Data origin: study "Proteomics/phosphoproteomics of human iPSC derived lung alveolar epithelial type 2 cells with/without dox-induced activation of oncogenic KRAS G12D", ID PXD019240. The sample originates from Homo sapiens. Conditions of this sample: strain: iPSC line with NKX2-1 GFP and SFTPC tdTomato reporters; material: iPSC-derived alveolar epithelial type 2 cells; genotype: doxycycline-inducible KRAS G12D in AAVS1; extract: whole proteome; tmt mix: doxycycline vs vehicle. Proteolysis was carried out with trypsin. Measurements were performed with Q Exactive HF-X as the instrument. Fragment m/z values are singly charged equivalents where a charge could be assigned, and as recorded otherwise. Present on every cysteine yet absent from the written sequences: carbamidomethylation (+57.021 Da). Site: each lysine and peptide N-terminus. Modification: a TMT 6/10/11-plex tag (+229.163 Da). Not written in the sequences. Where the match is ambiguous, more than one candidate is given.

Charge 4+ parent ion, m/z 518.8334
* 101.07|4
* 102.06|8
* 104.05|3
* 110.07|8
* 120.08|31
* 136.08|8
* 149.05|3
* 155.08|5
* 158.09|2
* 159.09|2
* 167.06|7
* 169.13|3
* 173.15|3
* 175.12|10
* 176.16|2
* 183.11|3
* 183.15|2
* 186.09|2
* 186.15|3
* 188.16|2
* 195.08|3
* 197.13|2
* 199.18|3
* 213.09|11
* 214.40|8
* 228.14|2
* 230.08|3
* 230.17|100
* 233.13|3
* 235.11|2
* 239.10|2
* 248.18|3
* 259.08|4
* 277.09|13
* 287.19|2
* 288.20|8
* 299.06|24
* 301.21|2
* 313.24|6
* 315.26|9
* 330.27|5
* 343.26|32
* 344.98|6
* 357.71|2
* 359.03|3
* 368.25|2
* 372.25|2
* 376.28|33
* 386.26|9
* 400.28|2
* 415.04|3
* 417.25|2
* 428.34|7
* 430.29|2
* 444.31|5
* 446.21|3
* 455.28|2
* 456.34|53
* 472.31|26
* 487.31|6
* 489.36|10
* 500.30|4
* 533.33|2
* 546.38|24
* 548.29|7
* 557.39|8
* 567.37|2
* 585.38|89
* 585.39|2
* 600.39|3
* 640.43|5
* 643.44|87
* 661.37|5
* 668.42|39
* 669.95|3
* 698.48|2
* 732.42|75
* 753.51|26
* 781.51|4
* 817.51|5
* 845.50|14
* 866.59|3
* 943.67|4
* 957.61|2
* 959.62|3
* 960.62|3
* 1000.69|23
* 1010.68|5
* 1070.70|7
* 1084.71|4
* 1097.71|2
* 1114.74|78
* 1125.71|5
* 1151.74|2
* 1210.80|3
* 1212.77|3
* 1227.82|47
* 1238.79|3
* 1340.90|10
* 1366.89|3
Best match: LLEM[+15.9949]ILNKPGLK
P(correct): 0.99
Modifications: oxidation on M4 | Molecular formula: C87[13C]12H173N18[15N]3O23S | Calculated monoisotopic mass: 2071.3048 Da | Bond coverage: 11 of 11 | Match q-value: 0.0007 | Protein: Aldo-keto reductase family 1 member C2 (AKR1C2, P52895) | Taxon: Homo sapiens | Measured neutral mass: 2071.304 Da
What each peak is: 102.06: immonium E, 104.05: immonium M, 155.08: internal-PG, 228.14: internal-LN, 230.17: whole tag, 259.08: internal-EM[+15.9949]-H2O, 277.09: internal-EM[+15.9949], 315.26: a1, 343.26: b1, 376.28: y1, 428.34: a2, 444.31: internal-NK-CO, 456.34: b2, 472.31: internal-NK, 489.36: y2, 546.38: y3, 557.39: a3, 567.37: b3-H2O, 585.38: b3, 585.39: internal-LNK, 643.44: y4, 668.42: b4-CH4SO, 698.48: internal-ILNK, 732.42: b4, 781.51: b5-CH4SO, 817.51: a5, 845.50: b5, 1000.69: y5, 1097.71: y6-NH3, 1114.74: y6, 1210.80: y7-NH3, 1227.82: y7, 1340.90: y8